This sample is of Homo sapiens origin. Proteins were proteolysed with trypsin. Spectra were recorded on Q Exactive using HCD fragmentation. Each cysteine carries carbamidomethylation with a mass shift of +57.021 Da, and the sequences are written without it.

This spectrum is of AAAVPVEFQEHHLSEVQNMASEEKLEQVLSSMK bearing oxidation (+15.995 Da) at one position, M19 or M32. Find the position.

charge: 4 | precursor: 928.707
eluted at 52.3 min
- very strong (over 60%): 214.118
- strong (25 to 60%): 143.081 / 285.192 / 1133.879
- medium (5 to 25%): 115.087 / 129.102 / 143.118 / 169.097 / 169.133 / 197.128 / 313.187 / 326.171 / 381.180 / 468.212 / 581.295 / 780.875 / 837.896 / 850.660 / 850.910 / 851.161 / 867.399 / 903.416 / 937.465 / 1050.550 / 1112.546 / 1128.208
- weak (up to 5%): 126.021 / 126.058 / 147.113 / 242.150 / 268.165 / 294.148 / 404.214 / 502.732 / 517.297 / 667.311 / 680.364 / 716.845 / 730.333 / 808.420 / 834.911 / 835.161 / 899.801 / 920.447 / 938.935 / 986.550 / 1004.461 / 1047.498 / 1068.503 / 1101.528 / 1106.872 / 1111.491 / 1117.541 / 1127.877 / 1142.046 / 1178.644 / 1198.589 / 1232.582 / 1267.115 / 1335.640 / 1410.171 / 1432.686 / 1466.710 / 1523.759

It is M32, and not M19, that fits y4 at 468.212, y8 at 937.465 and y9 at 1050.550. The modification is assigned to M32: AAAVPVEFQEHHLSEVQNMASEEKLEQVLSSM[Oxidation]K.

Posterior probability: 0.99
Peak identities:
147.113 y1
294.148 y2
381.180 y3
468.212 y4
581.295 y5
680.364 y6
808.420 y7
937.465 y8
1050.550 y9
1178.644 y10
1523.759 y13
920.447 y16(2+)
1142.046 y20(2+)
1198.589 y21(2+)
1267.115 y22(2+)
1335.640 y23(2+)
1068.503 y27(3+)
1101.528 y28(3+)
1133.879 y29(3+)
143.081 b2
214.118 b3
313.187 b4
129.102 y1-H2O
404.214 y4-CH4SO
517.297 y5-CH4SO
986.550 y9-CH4SO
115.087 a2
285.192 a4
169.133 int(VP-CO)
197.128 int(VP)
242.150 int(AAV)
268.165 int(AVP)
326.171 int(PVE)